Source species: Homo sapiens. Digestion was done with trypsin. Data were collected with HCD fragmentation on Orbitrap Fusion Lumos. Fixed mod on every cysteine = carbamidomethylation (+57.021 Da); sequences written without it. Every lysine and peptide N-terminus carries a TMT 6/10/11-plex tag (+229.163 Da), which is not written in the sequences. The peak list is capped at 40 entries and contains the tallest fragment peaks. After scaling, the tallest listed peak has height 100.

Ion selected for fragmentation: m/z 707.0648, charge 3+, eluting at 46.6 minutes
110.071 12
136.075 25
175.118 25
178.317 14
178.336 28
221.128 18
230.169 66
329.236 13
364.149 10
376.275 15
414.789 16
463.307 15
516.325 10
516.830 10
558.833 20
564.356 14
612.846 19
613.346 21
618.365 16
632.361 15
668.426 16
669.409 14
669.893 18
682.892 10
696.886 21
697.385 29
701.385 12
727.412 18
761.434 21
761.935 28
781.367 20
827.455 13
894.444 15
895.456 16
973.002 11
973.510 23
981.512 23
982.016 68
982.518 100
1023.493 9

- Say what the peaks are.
  Y immonium (136.075), intact tag (230.169), y1 (376.275), b3^2 (414.789), y2 (463.307), b6^2 (558.833), y3 (564.356), b7^2 (632.361), b8^2 (696.886), b8^2 isotope (697.385), precursor-NH3^3 (701.385), y4 (727.412)

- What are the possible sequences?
  LKQACGFEYTSK
Confidence: secure, 99%

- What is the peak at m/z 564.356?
  mz=564.356; ion=y3; description=the last 3 residues (TSK), charge 1+

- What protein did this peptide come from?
  Cullin-1 (CUL1, Q13616), residues 492 to 503.

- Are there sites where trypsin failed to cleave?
  1, namely after K2.